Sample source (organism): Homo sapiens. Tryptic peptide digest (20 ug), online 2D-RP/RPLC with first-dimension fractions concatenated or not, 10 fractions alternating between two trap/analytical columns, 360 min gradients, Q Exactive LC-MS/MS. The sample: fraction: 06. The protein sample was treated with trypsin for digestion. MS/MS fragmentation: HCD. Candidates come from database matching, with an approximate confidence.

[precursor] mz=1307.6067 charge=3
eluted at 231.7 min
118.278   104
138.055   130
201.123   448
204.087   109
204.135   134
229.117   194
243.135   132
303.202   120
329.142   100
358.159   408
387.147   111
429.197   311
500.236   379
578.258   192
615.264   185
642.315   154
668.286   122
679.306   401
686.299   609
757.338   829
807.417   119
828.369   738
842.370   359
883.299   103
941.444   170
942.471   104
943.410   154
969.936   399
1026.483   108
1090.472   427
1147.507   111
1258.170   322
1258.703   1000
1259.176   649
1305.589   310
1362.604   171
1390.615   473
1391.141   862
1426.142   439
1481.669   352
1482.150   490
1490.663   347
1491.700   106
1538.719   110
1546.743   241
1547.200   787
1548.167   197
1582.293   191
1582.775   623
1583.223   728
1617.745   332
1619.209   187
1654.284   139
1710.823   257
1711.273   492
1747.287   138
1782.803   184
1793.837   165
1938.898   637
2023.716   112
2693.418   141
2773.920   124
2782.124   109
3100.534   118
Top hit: DLEAADAAALQAGN(+0.98)GEEEILPHC(+57.02)NLQVFTYTC(+57.02)DVGK (confidence 70%); or DLEAADAAALQ(+0.98)AGNGEEEILPHC(+57.02)NLQVFTYTC(+57.02)DVGK (confidence 25%)
Localization is not certain.
Protein: Retinol dehydrogenase 10 (RDH10, Q8IZV5); Location: 86-121; Organism: Homo sapiens
Interpreted peaks for the first candidate: a2 at 201.123; y2 at 204.135; b2 at 229.117; internal-LE at 243.135; y3 at 303.202; internal-AADA at 329.142; b3 at 358.159; internal-EAAD at 387.147; b4 at 429.197; b5 at 500.236; y5 at 578.258; b6 at 615.264; b7-H2O at 668.286; y6 at 679.306; b7 at 686.299; b8 at 757.338; b9 at 828.369; y7 at 842.370; b10 at 941.444; y8 at 943.410; y16++ at 969.936; y17++ at 1026.483; y9 at 1090.472; y23++ at 1362.604; y24++ at 1391.141; b16-NH3 at 1481.669; y26-NH3++ at 1482.150; y26++ at 1490.663; y27-NH3++ at 1538.719; y27++ at 1547.200; y31++ at 1711.273; y16 at 1938.898